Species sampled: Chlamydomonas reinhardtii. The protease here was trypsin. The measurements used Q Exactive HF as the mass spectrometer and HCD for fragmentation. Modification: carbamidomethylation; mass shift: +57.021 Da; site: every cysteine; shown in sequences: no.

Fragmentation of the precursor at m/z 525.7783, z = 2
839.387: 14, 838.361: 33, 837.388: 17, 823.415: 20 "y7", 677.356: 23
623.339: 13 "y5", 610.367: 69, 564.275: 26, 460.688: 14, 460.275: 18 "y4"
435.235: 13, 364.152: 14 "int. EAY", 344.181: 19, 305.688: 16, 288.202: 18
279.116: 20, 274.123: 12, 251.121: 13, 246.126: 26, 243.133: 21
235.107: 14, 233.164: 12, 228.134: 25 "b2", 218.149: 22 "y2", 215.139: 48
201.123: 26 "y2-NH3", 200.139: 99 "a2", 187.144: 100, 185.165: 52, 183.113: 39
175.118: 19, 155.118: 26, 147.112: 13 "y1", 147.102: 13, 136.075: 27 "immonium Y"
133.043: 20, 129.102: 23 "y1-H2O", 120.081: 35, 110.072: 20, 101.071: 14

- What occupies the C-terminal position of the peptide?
  Lysine, i.e. K.

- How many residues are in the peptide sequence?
  Length: 9 residues.

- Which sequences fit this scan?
  NLEAYLEAK
Assignment confidence: very high, 99%
Probably mixed in: VLCIEYPR (2+), giving y1 175.118, y3 435.235, y4 564.275, y5 677.356, y6 837.388